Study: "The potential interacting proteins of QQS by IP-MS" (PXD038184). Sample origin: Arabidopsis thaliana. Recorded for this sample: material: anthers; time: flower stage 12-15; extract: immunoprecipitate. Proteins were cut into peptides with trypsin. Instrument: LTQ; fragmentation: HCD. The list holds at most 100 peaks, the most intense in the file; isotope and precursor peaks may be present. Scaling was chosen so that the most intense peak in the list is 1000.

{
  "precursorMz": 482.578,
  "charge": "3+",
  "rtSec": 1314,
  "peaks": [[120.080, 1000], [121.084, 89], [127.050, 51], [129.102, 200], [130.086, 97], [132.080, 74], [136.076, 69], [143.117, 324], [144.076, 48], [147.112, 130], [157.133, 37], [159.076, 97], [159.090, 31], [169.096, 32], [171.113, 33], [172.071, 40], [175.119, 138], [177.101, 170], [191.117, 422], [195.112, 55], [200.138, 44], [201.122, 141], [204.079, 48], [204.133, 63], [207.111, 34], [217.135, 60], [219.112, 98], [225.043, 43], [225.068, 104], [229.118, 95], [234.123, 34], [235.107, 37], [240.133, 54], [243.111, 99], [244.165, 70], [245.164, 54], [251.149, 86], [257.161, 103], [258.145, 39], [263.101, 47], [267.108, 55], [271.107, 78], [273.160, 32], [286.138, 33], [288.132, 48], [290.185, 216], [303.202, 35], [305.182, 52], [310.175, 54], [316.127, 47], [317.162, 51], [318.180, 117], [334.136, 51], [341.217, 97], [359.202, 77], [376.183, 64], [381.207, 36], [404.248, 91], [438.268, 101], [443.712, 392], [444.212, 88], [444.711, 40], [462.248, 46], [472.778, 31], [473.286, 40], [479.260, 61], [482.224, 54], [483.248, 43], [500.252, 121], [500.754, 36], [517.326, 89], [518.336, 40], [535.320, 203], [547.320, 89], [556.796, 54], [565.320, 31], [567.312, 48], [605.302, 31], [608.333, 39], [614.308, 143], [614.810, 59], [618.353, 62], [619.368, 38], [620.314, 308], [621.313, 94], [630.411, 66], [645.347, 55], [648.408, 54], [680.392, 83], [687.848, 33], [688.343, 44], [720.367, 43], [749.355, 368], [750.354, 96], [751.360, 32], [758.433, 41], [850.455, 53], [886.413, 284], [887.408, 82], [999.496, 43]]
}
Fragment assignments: 175.119 (y1), 462.248 (y3), 620.314 (y5), 749.355 (y6), 886.413 (y7), 443.712 (y7 2+), 999.496 (y8), 500.252 (y8 2+), 556.796 (y9 2+), 614.308 (y10 2+), 687.848 (y11 2+), 219.112 (b2), 334.136 (b3), 605.302 (y10-H2O 2+), 316.127 (b3-H2O), 191.117 (a2), 376.183 (int(FDL)), 479.260 (int(DLLH)), 120.080 (F immonium), 121.084 (F immonium isotope), 444.212 (y7 2+ isotope), 444.711 (y7 2+ 2nd isotope), 500.754 (y8 2+ isotope), 614.810 (y10 2+ isotope), 621.313 (y5 isotope), 750.354 (y6 isotope), 751.360 (y6 2nd isotope)
Suggested sequence: AFDLLHEGTC(pam)LR
How sure: favoured, 75%
Next best: nothing close
Neutral mass: 1444.712 Da